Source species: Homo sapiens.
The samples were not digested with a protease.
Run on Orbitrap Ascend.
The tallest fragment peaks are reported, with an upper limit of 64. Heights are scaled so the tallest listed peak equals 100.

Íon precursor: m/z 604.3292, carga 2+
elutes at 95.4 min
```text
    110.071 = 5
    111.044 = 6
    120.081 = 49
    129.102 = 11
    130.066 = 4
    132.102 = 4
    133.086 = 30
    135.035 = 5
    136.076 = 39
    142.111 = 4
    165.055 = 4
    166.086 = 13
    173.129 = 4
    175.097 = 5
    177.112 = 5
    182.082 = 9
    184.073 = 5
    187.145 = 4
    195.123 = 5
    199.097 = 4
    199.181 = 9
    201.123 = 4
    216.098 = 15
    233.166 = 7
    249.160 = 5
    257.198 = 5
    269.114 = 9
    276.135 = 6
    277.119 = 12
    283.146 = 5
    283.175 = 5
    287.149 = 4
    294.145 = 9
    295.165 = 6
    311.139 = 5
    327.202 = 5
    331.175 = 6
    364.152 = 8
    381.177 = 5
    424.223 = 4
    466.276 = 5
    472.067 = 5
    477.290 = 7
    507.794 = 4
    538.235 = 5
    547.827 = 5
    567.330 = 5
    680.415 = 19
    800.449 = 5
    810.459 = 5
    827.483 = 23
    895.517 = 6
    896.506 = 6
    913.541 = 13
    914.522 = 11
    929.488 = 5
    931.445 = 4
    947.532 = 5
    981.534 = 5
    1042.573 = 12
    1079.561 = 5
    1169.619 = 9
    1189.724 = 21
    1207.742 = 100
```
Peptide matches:
#1 KKFYIFSQF, probability 0.99
Mods: none
Molecular formula: C62H86N12O13
Monoisotopic mass: 1206.6437 Da
Precursor mass error: +0.1 ppm
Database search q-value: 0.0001
From protein: WASH complex subunit 4 (WASHC4, Q2M389)
Location: 848-856
Interpreted peaks: imm. F 120.08, imm. Y 136.08, y1 166.09, b2 257.20, y2-H2O 276.14, y2-NH3 277.12, y2 294.15, y3-NH3 364.15, y3 381.18, FYI internal 424.22, b4 567.33, b5 680.42, b6-NH3 810.46, b6 827.48, b7-H2O 896.51, b7 914.52, b8 1042.57, y8 1079.56